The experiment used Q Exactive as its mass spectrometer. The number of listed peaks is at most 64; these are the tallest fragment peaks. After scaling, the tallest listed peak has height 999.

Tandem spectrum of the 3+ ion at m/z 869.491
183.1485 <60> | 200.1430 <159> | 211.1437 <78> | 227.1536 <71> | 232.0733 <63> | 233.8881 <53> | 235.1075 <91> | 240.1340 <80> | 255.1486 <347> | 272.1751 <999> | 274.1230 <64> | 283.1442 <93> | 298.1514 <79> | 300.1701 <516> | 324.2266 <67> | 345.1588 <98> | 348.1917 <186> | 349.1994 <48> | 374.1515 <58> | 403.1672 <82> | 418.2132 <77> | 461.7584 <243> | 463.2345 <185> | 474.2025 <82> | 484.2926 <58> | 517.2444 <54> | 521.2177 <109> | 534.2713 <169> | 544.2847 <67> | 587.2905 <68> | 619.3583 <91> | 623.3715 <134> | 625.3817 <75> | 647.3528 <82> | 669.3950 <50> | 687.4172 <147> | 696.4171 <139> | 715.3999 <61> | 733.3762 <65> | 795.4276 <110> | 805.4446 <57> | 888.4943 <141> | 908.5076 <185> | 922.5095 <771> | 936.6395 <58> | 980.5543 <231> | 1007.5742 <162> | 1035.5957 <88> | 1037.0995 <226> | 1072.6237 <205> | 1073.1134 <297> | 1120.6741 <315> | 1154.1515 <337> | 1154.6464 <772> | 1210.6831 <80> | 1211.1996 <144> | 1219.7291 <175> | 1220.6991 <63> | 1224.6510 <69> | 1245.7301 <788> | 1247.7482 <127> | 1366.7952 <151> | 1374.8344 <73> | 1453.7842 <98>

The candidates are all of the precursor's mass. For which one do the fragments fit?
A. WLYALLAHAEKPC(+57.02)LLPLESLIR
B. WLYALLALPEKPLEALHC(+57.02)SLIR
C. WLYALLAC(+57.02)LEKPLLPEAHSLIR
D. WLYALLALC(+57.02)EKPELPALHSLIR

C fits best.

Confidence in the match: almost certain, 99%
Assigned peaks: 183.1485 (PL-28 internal) | 211.1437 (PL internal) | 232.0733 (AC(+57.02) internal) | 235.1075 (YA internal) | 272.1751 (a2) | 274.1230 (C(+57.02)L internal) | 300.1701 (b2) | 324.2266 (PLL internal) | 345.1588 (LAC(+57.02) internal) | 348.1917 (LYA internal) | 349.1994 (LYA internal isotope) | 403.1672 (C(+57.02)LE internal) | 461.7584 (y8^2) | 463.2345 (b3) | 474.2025 (AC(+57.02)LE internal) | 534.2713 (b4) | 619.3583 (a5) | 623.3715 (y11^2) | 625.3817 (y5) | 647.3528 (b5) | 687.4172 (y12^2) | 696.4171 (y6) | 888.4943 (y15^2) | 922.5095 (y8) | 980.5543 (y17^2) | 1035.5957 (y9) | 1037.0995 (y18^2) | 1072.6237 (y19^2) | 1073.1134 (y19^2 isotope) | 1154.1515 (y20^2) | 1154.6464 (y20^2 isotope) | 1210.6831 (y21^2) | 1211.1996 (y21^2 isotope) | 1245.7301 (y11)